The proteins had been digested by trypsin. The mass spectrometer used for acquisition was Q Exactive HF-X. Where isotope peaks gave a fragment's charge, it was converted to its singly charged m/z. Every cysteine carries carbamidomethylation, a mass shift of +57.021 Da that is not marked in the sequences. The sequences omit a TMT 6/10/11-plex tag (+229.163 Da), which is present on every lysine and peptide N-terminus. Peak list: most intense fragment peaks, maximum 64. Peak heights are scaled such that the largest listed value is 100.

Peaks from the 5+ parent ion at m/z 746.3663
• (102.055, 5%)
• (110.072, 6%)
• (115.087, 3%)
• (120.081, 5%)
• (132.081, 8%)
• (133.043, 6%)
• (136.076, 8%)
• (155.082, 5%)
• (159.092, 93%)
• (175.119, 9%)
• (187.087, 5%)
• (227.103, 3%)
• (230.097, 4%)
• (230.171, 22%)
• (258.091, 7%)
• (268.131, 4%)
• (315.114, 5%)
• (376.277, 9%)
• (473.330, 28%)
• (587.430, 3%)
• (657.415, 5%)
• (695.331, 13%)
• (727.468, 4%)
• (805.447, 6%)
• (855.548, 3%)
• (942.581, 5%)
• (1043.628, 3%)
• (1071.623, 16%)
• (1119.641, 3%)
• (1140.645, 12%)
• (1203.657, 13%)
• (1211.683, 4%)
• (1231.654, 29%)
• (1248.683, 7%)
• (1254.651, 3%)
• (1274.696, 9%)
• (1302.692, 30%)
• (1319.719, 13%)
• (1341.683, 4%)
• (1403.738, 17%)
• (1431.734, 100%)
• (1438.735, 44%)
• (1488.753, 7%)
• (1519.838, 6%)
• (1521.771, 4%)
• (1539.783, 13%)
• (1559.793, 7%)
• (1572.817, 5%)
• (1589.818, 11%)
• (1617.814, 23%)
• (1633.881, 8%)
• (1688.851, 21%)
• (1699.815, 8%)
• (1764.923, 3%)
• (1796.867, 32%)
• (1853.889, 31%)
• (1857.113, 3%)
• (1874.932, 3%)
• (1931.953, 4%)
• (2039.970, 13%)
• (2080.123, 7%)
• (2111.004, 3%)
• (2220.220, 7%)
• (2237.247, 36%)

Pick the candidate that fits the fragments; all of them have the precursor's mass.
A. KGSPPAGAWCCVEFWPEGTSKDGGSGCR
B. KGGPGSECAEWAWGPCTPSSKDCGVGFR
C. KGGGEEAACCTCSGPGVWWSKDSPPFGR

B = KGGPGSECAEWAWGPCTPSSKDCGVGFR. b and y ions matched in the spectrum: 2 for A, 22 for B and 2 for C.

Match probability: 99%
Annotated peaks: immonium E at 102.055; immonium F at 120.081; immonium C(cam) at 133.043; GP internal at 155.082; immonium W at 159.092; y1 at 175.119; PC-28 internal at 230.097; intact tag at 230.171; PC internal at 258.091; GPC internal at 315.114; b1 at 587.430; y6 at 695.331; b5 at 855.548; b6 at 942.581; a7 at 1043.628; b7 at 1071.623; a8 at 1203.657; b8 at 1231.654; y9 at 1254.651; a9 at 1274.696; b9 at 1302.692; y10 at 1341.683; a10 at 1403.738; b10 at 1431.734; y11 at 1438.735; y12-18 at 1521.771; y12 at 1539.783; a11 at 1589.818; b11 at 1617.814; b12 at 1688.851; y13 at 1699.815; y14 at 1796.867; y15 at 1853.889; b13 at 1874.932; b14 at 1931.953; y16 at 2039.970; y17 at 2111.004